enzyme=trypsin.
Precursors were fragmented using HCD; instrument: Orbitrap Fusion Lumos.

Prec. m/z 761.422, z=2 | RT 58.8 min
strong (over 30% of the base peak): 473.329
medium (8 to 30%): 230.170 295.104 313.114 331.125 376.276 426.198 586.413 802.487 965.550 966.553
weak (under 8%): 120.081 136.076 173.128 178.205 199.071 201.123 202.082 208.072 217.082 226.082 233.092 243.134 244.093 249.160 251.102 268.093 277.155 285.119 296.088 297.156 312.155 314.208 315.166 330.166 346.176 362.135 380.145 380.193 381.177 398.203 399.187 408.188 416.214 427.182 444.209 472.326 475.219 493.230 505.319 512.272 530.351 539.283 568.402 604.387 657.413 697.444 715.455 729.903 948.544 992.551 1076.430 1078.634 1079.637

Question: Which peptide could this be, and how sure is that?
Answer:
  ENSLLYSEIPK[+229.1629]	confident, 99%

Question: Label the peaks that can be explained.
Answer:
376.276 → y1
473.329 → y2
586.413 → y3
715.455 → y4
802.487 → y5
965.550 → y6
1078.634 → y7
244.093 → b2
331.125 → b3
444.209 → b4
568.402 → y3-H2O
697.444 → y4-H2O
226.082 → b2-H2O
313.114 → b3-H2O
426.198 → b4-H2O
427.182 → b4-NH3
539.283 → b5-H2O
416.214 → a4
173.128 → int. SL-CO
199.071 → int. SE-H2O
201.123 → int. SL
202.082 → int. NS
217.082 → int. SE
233.092 → int. YS-H2O
243.134 → int. EI
249.160 → int. LY-CO
251.102 → int. YS
277.155 → int. LY
297.156 → int. NSL-H2O
312.155 → int. SEI-H2O
314.208 → int. SLL
315.166 → int. NSL
330.166 → int. SEI
362.135 → int. YSE-H2O
380.145 → int. YSE
493.230 → int. LYSE
136.076 → imm. Y
230.170 → tag ion

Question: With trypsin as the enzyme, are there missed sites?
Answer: No missed sites.

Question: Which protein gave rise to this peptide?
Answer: Dipeptidyl peptidase 9 (Dpp9, Q8BVG4), residues 82 to 92.